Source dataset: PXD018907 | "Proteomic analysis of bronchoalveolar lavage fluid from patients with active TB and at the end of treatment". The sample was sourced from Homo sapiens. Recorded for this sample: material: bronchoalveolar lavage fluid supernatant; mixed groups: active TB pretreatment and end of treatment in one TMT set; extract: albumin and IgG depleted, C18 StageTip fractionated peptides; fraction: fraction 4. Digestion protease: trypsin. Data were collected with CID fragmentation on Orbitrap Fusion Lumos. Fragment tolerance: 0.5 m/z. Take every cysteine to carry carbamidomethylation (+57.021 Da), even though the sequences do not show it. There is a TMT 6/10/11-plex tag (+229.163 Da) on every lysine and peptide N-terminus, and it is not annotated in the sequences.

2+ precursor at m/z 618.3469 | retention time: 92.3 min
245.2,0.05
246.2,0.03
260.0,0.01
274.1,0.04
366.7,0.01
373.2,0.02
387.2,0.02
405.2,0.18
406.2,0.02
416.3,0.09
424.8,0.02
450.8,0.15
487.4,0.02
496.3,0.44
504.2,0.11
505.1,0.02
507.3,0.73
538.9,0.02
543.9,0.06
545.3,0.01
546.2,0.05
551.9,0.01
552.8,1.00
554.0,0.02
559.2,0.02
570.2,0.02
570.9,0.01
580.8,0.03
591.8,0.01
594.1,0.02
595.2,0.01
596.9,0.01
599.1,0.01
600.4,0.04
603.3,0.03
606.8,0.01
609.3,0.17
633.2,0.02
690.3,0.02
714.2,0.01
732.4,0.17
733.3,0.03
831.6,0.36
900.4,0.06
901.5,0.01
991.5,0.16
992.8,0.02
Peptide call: SGTASVVCLL (confidence 99%)
Mods: only the fixed ones
Explained intensity: 31%
Bonds covered: 5 of 9
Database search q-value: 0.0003
Neutral mass: 1234.679 Da
Cleavage: one end was not made by the enzyme
Peak identities:
245.2,y2
405.2,y3
406.2,y3 13C
504.2,y4
505.1,y4 13C
546.2,b4
603.3,y5
609.3,precursor-H2O^2
690.3,y6
732.4,b6
733.3,b6 13C
831.6,b7
991.5,b8